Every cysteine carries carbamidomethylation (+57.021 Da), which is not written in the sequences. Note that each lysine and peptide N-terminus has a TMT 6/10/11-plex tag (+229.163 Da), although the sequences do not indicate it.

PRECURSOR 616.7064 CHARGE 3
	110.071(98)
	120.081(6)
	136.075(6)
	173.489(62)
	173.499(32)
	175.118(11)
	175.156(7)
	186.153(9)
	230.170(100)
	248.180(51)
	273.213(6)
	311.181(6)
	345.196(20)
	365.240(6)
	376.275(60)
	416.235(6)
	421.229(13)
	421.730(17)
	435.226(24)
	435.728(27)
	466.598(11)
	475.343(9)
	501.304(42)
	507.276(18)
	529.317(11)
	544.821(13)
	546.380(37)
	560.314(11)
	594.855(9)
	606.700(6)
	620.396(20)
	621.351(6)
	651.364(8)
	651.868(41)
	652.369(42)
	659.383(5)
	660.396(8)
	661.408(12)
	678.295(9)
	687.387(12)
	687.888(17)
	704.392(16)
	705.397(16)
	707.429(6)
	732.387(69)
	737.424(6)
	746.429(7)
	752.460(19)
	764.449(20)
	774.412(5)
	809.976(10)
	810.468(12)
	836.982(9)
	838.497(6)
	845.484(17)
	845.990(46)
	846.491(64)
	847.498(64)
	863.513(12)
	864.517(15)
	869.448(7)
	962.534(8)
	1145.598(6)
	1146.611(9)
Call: DALKDSVDAVK
Posterior probability: 0.99
Alternatives: none
Precursor mass error: +0.1 ppm | Intensity explained: 34% | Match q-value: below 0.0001 | Measured neutral mass: 1847.097 Da | Stretches of unproven order: none
Marked peaks:
	110.071(98) ?
	120.081(6) ?
	136.075(6) ?
	173.489(62) ?
	173.499(32) ?
	175.118(11) ?
	175.156(7) ?
	186.153(9) ?
	230.170(100) tag ion
	248.180(51) ?
	273.213(6) ?
	311.181(6) ?
	345.196(20) b1
	365.240(6) ?
	376.275(60) y1
	416.235(6) b2
	421.229(13) ?
	421.730(17) ?
	435.226(24) ?
	435.728(27) ?
	466.598(11) ?
	475.343(9) y2
	501.304(42) b5²⁺
	507.276(18) ?
	529.317(11) b3
	544.821(13) b6²⁺
	546.380(37) y3
	560.314(11) ?
	594.855(9) ?
	606.700(6) ?
	620.396(20) ?
	621.351(6) ?
	651.364(8) ?
	651.868(41) b8²⁺
	652.369(42) b8²⁺ iso1
	659.383(5) ?
	660.396(8) y8²⁺
	661.408(12) y4
	678.295(9) ?
	687.387(12) b9²⁺
	687.888(17) b9²⁺ iso1
	704.392(16) ?
	705.397(16) ?
	707.429(6) ?
	732.387(69) ?
	737.424(6) ?
	746.429(7) ?
	752.460(19) y10²⁺
	764.449(20) ?
	774.412(5) ?
	809.976(10) ?
	810.468(12) ?
	836.982(9) ?
	838.497(6) ?
	845.484(17) ?
	845.990(46) ?
	846.491(64) ?
	847.498(64) ?
	863.513(12) ?
	864.517(15) ?
	869.448(7) ?
	962.534(8) y7
	1145.598(6) ?
	1146.611(9) ?
Probably mixed in: YGGPQHIVGSPFK, 3+, precursor 615.68. Ions: b3 507.276, y3 620.396, y4 707.429, b5 732.387, y5 764.449, y6 863.513, b6 869.448

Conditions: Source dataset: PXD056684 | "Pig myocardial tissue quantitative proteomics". The sample comes from Sus scrofa domesticus. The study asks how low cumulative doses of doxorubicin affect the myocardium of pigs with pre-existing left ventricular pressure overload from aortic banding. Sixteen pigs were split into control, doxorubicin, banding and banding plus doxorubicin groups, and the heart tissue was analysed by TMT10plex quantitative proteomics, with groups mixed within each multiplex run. Experimental condition: strain: Large White; material: myocardial tissue. Proteolytic enzyme: trypsin. Recorded with HCD fragmentation (instrument: Orbitrap Fusion).